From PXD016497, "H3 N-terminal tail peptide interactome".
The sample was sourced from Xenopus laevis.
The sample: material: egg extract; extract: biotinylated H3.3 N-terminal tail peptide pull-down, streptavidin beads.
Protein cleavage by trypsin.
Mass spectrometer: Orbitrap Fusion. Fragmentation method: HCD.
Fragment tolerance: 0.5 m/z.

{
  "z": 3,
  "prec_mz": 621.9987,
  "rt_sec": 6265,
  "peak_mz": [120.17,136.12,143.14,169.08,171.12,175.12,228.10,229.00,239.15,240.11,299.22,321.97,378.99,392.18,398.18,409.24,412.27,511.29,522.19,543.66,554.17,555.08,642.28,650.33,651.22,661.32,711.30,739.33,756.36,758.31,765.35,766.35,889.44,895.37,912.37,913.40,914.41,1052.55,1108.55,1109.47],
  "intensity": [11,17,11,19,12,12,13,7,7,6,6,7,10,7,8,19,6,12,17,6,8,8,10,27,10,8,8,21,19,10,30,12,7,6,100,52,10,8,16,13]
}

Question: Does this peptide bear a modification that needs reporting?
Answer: No reportable modification.

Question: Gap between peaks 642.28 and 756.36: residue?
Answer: The difference is 114.08, which corresponds to asparagine (N), residue mass 114.04.

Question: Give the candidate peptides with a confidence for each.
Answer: VALNIMNPVFDQLSFR - confident

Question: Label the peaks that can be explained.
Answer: 175.12 is y1; 409.24 is y3; 522.19 is y4; 650.33 is y5; 765.35 is y6; 912.37 is y7; 1108.55 is y9; 555.08 is y9^2+; 171.12 is b2; 398.18 is b4; 511.29 is b5; 642.28 is b6; 756.36 is b7; 392.18 is y3-17; 895.37 is y7-17; 739.33 is b7-17; 143.14 is a2; 120.17 is imm F; 651.22 is y5 isotope; 766.35 is y6 isotope; 913.40 is y7 isotope; 1109.47 is y9 isotope

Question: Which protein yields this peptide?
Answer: Vitellogenin B1 (vtg b1, Q7SZF6), residues 613 to 628; it is shared, with other genes numbering 1.

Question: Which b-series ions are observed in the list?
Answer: b2, b4, b5, b6 and b7.

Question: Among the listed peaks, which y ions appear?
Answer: y1, y3, y4, y5, y6, y7 and y9.

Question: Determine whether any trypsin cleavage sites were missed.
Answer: No.